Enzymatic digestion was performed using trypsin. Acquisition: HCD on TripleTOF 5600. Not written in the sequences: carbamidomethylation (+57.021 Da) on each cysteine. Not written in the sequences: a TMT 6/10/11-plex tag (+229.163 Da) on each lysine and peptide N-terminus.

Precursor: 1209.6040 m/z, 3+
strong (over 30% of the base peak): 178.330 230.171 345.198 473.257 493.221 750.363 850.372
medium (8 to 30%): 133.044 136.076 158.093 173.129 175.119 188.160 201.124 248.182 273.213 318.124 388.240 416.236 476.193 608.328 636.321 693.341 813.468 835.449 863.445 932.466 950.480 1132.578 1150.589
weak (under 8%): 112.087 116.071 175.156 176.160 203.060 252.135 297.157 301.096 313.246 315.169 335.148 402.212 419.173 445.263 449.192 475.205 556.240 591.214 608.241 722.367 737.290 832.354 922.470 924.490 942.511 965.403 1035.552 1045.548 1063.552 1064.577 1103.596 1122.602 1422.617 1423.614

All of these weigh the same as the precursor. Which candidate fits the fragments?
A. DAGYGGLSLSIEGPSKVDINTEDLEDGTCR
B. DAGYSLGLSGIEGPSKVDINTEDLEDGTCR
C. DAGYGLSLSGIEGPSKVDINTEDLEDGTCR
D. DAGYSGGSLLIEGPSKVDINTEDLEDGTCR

DAGYGGLSLSIEGPSKVDINTEDLEDGTCR, listed as A. Matching b and y ions: 18 for A, 13 for B, 14 for C and 13 for D.

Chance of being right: 99%
Fragment annotation:
112.09: imm(R-NH3)
133.04: imm(C(cam))
136.08: imm(Y)
158.09: y1-NH3
173.13: int. LS-CO
175.12: y1
201.12: int. LS
230.17: intact tag
315.17: int. GGLS
318.12: y2-NH3
335.15: y2
345.20: b1
388.24: a2
416.24: b2
419.17: y3-NH3
445.26: a3
473.26: b3
475.21: y4-H2O
476.19: y4-NH3
493.22: y4
591.21: y5-NH3
608.24: y5
608.33: a4
636.32: b4
693.34: b5
722.37: a6
737.29: y6
750.36: b6
832.35: y7-H2O
835.45: a7
850.37: y7
863.45: b7
932.47: b8-H2O
950.48: b8
965.40: y8
1045.55: b9-H2O
1063.55: b9
1122.60: a10
1132.58: b10-H2O
1150.59: b10
1422.62: y12